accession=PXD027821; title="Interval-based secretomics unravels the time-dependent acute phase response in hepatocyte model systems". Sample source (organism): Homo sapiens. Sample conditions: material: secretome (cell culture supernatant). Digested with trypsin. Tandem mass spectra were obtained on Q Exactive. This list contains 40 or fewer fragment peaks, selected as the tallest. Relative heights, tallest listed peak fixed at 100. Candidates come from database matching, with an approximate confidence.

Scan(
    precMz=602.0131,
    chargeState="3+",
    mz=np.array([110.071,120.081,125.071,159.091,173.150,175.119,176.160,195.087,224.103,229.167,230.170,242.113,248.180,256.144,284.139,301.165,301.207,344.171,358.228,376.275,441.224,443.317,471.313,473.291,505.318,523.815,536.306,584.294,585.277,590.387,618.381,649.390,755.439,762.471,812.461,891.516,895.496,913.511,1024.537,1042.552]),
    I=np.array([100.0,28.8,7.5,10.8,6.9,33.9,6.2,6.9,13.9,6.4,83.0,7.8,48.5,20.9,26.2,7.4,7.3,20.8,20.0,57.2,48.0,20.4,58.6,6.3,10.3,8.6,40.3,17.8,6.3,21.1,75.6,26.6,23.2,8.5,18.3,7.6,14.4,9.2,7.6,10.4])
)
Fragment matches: 376.275 y1, 536.306 y2, 649.390 y3, 762.471 y4, 891.516 y5, 301.207 b1, 358.228 b2, 471.313 b3, 618.381 b4, 755.439 b5, 812.461 b6, 913.511 b7, 1042.552 b8, 895.496 b7-H2O, 1024.537 b8-H2O, 443.317 a3, 590.387 a4, 195.087 int(HG), 110.071 imm H, 120.081 imm F, 230.170 whole tag
Candidates, best first:
1. [+229.1629]-AGLFHGTELLC[+57.0215]K[+229.1629] (firm, 99%)
Calculated monoisotopic mass: 1803.0119 Da
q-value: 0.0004
Species: Homo sapiens
Measured neutral mass: 1803.017 Da